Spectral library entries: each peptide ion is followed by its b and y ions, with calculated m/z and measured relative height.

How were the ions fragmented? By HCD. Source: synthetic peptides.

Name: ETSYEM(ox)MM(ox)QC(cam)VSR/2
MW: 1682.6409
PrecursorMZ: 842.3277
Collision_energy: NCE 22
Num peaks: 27
175.119 30 y(1)
231.098 8 b(2)
262.151 100 y(2)
318.130 11 b(3)
361.219 36 y(3)
464.196 8 y(7)++
481.193 9 b(4)
521.250 56 y(4)
537.714 13 y(8)++
602.235 29 y(9)++
610.235 14 b(5)
649.309 61 y(5)
683.767 50 y(10)++
727.283 99 y(11)++
757.271 11 b(6)
796.344 70 y(6)
888.311 11 b(7)
927.385 74 y(7)
1035.347 8 b(8)
1074.420 74 y(8)
1163.405 9 b(9)
1203.463 64 y(9)
1323.436 4 b(10)
1366.526 13 y(10)
1422.504 12 b(11)
1453.558 11 y(11)
1509.536 3 b(12)

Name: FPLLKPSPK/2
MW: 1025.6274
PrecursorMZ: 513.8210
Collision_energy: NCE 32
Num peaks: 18
147.113 1 y(1)
244.166 10 y(2)
245.128 13 b(2)
278.676 1 y(5)++
331.198 2 y(3)
335.218 1 y(6)++
348.726 1 b(6)++
358.213 6 b(3)
391.760 7 y(7)++
428.250 20 y(4)
440.287 100 y(8)++
471.297 3 b(4)
556.345 14 y(5)
599.392 2 b(5)
669.429 28 y(6)
696.444 1 b(6)
782.513 32 y(7)
879.566 11 y(8)

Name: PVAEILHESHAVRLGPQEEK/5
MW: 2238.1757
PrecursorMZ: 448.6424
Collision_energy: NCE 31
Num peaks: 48
147.113 31 y(1)
197.128 31 b(2)
268.166 16 b(3)
276.155 25 y(2)
315.658 3 y(5)++
371.861 10 b(10)+++
376.212 1 y(10)+++
380.721 4 b(7)++
395.540 4 b(11)+++
397.208 45 b(4)
405.198 15 y(3)
421.898 5 y(11)+++
428.563 1 b(12)+++
445.243 25 b(8)++
450.909 9 y(12)+++
478.762 6 y(8)++
480.597 1 b(13)+++
488.759 3 b(9)++
493.923 4 y(13)+++
510.292 21 b(5)
528.296 20 y(9)++
533.257 3 y(4)
537.298 17 b(15)+++
539.609 100 y(14)+++
557.288 4 b(10)++
563.814 28 y(10)++
569.649 2 b(16)+++
577.304 32 y(15)+++
592.807 4 b(11)++
612.336 8 b(17)+++
614.999 19 y(16)+++
623.376 3 b(6)
630.309 3 y(5)
632.344 5 y(11)++
655.350 2 b(18)+++
658.013 19 y(17)+++
675.860 17 y(12)++
681.692 23 y(18)+++
687.331 3 y(6)
720.391 2 b(13)++
740.381 18 y(13)++
800.415 4 y(7)
805.444 1 b(15)++
808.911 14 y(14)++
865.453 6 y(15)++
889.478 2 b(8)
921.995 1 y(16)++
976.510 1 b(9)

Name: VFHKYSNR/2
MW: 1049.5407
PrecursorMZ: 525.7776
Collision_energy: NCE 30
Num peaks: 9
175.119 35 y(1)
334.180 6 y(5)++
384.203 21 b(3)
402.709 100 y(6)++
476.243 43 y(7)++
512.298 7 b(4)
539.257 35 y(4)
667.352 49 y(5)
804.411 27 y(6)

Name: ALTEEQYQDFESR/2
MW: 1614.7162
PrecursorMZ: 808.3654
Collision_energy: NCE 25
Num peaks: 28
175.119 8 y(1)
185.128 39 b(2)
262.151 39 y(2)
286.176 31 b(3)
391.194 30 y(3)
415.219 15 b(4)
472.709 2 y(7)++
536.738 3 y(8)++
538.262 33 y(4)
544.261 21 b(5)
601.260 9 y(9)++
653.289 60 y(5)
665.781 5 y(10)++
672.320 22 b(6)
716.305 56 y(11)++
772.847 8 y(12)++
781.348 77 y(6)
835.383 15 b(7)
944.411 100 y(7)
963.442 6 b(8)
1072.469 69 y(8)
1078.469 5 b(9)
1201.512 63 y(9)
1225.537 3 b(10)
1330.555 30 y(10)
1354.580 3 b(11)
1431.602 29 y(11)
1441.612 1 b(12)

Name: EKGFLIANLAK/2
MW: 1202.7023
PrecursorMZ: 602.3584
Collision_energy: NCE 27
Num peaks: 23
147.113 18 y(1)
218.150 19 y(2)
258.145 14 b(2)
315.166 10 b(3)
331.234 7 y(3)
437.245 2 b(8)++
445.277 11 y(4)
445.279 11 y(8)++
462.235 9 b(4)
493.787 2 b(9)++
516.314 53 y(5)
529.306 10 b(10)++
537.837 29 y(10)++
575.319 8 b(5)
629.398 52 y(6)
688.403 9 b(6)
742.482 49 y(7)
759.440 2 b(7)
873.483 4 b(8)
889.551 14 y(8)
946.572 100 y(9)
986.567 6 b(9)
1057.604 7 b(10)

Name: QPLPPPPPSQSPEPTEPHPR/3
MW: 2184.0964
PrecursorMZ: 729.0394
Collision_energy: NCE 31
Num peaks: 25
175.119 30 y(1)
226.119 61 b(2)
253.645 5 y(4)++
272.172 22 y(2)
417.217 52 y(7)++
436.255 67 b(4)
506.283 60 y(4)
530.265 32 y(9)++
533.308 28 b(5)
573.781 8 y(10)++
630.361 11 b(6)
635.326 7 y(5)
729.852 30 y(13)++
736.374 9 y(6)
778.379 62 y(14)++
826.905 39 y(15)++
833.426 78 y(7)
875.431 100 y(16)++
911.499 8 b(9)
962.469 11 y(8)
1059.522 52 y(9)
1126.589 19 b(11)
1146.554 13 y(10)
1458.697 7 y(13)
1555.750 6 y(14)

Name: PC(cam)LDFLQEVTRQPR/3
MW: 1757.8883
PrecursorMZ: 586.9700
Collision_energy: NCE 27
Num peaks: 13
258.091 25 b(2)
371.175 5 b(3)
378.727 3 y(6)++
443.249 1 y(7)++
486.202 5 b(4)
507.278 1 y(8)++
563.820 5 y(9)++
633.270 1 b(5)
637.354 20 y(10)++
694.868 39 y(11)++
744.369 1 b(12)++
751.410 100 y(12)++
831.425 83 y(13)++